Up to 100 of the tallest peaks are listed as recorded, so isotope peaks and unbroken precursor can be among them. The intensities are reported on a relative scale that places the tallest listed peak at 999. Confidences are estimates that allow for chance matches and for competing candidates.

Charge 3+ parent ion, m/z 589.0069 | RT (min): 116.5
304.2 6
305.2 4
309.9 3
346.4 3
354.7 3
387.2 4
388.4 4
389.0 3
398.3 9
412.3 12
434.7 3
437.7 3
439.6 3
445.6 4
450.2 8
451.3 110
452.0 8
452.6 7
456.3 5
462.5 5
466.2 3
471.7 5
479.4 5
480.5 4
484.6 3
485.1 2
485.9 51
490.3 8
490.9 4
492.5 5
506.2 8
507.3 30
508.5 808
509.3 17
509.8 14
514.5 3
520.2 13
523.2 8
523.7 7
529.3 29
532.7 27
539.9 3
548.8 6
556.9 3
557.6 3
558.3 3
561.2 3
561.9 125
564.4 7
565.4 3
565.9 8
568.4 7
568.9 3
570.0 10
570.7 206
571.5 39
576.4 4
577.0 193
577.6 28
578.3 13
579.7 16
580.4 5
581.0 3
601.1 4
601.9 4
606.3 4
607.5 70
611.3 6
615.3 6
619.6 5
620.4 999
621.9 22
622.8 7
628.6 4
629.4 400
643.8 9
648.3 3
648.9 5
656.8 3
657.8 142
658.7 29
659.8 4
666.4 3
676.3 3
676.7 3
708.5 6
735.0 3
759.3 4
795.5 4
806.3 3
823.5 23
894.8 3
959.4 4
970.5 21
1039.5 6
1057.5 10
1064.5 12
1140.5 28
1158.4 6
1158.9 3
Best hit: (tmtpro)-LEEFFSTVGK(tmtpro) (confidence 0.99)
Modified residues: a TMTpro tag on the N-terminus and a TMTpro tag on K10
Monoisotopic mass: 1763.9955 Da
Error: +1.9 ppm
Backbone bonds with an ion: 5 of 9
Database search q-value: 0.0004
Protein: RNA-binding protein 39 (Rbm39, Q8VH51)
Location: 169-178
Species: Mus musculus
Neutral mass: 1763.999 Da
Order taken from the database: L1-F4, S6-T7
Assigned peaks:
- 451.3: y1
- 485.9: b5 2+
- 508.5: y2
- 509.3: y2 iso1
- 570.7: b7-H2O 2+
- 607.5: y3
- 620.4: b8-H2O 2+
- 629.4: b8 2+
- 657.8: b9 2+
- 823.5: b4
- 970.5: b5
- 1140.5: b7-H2O

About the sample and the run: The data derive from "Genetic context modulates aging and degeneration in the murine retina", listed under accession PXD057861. Biological source: Mus musculus. Recorded for this sample: material: retina; mixed conditions: nine mouse strains at 4, 12 and 18 months, both sexes, plus pooled carrier channel. Protein cleavage by trypsin. Note that the data were acquired on Orbitrap Eclipse with CID fragmentation. Fragment m/z values are accurate only to about 0.5.